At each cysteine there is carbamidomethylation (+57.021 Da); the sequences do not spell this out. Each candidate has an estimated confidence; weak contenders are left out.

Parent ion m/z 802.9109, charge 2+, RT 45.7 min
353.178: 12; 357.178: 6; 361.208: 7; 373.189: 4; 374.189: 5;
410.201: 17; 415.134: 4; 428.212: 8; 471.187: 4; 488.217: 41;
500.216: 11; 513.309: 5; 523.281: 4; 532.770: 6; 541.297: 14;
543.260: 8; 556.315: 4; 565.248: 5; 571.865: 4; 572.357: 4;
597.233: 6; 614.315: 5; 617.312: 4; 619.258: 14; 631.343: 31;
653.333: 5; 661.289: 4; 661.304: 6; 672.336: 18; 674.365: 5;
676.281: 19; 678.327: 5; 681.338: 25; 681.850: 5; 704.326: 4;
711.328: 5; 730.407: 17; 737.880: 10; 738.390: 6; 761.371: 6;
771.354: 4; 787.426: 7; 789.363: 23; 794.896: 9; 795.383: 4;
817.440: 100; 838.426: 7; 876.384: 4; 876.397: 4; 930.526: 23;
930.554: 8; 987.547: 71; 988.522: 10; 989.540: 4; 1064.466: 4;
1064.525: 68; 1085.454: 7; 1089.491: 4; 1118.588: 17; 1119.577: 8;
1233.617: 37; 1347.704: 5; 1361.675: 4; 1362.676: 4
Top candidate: EQLGLPESYNIDVK (prob. 90%)
Calculated monoisotopic mass: 1603.8094 Da
Backbone bonds with an ion: 6 of 13
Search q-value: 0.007
Protein's organism: Candidatus Lokiarchaeum
Stretches of unproven order: L3-G4, P6-E7, S8-I11, D12-K14
What each peak is: 353.178 -> b3-18, 361.208 -> y3, 410.201 -> b4-18, 428.212 -> b4, 523.281 -> b5-18, 532.770 -> y9^2, 541.297 -> b5, 674.365 -> y12^2, 738.390 -> y13^2, 838.426 -> y7, 1064.525 -> y9, 1347.704 -> y12
Probable second peptide in the scan: MLQDMGISVEQNLK (2+, m/z 803.41): 373.189 -> b3, 488.217 -> b4, 619.258 -> b5, 631.343 -> y5, 676.281 -> b6, 730.407 -> y6, 789.363 -> b7, 817.440 -> y7, 876.397 -> b8, 930.526 -> y8, 987.547 -> y9, 1118.588 -> y10, 1233.617 -> y11, 1361.675 -> y12

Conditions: The biological material was derived from Candidatus Lokiarchaeum ossiferum. Recorded for this sample: material: formaldehyde-crosslinked cell lysate; treatment: IgG beads (control); extract: immunoprecipitation, on-bead digest. Protease: trypsin. Data were collected on timsTOF HT.